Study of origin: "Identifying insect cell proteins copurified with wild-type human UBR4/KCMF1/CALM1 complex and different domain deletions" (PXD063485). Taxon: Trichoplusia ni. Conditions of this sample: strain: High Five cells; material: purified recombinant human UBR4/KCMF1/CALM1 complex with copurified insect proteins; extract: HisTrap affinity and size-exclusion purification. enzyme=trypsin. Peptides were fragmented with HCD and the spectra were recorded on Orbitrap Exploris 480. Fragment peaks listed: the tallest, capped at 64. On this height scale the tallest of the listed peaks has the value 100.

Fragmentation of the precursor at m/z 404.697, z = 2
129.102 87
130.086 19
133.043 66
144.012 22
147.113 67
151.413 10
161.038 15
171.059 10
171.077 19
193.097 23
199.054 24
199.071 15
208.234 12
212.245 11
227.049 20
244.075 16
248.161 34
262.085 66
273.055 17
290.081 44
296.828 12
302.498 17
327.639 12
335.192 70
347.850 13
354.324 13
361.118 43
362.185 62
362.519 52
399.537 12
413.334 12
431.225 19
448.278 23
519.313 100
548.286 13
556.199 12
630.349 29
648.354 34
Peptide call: C[+57.0215]EALSTK, probability 0.99
Modifications: carbamidomethylation on C1 | Molecular formula: C32H57N9O13S | Calculated mass: 807.3797 Da | Cleavages seen: 6 of 6 | Protein: Uncharacterized protein LOC113505527 isoform X1 (LOC113505527, A0A7E5WTF1) | Protein's organism: Trichoplusia ni | Measured neutral mass: 807.379 Da
Explained peaks:
129.102 87 = y1-18
130.086 19 = y1-17
133.043 66 = a1
144.012 22 = n/a
147.113 67 = y1
151.413 10 = n/a
161.038 15 = n/a
171.059 10 = n/a
171.077 19 = n/a
193.097 23 = n/a
199.054 24 = n/a
199.071 15 = n/a
208.234 12 = n/a
212.245 11 = n/a
227.049 20 = n/a
244.075 16 = n/a
248.161 34 = y2
262.085 66 = a2
273.055 17 = n/a
290.081 44 = b2
296.828 12 = n/a
302.498 17 = n/a
327.639 12 = n/a
335.192 70 = y3
347.850 13 = n/a
354.324 13 = n/a
361.118 43 = b3
362.185 62 = n/a
362.519 52 = n/a
399.537 12 = n/a
413.334 12 = n/a
431.225 19 = n/a
448.278 23 = y4
519.313 100 = y5
548.286 13 = n/a
556.199 12 = n/a
630.349 29 = y6-18
648.354 34 = y6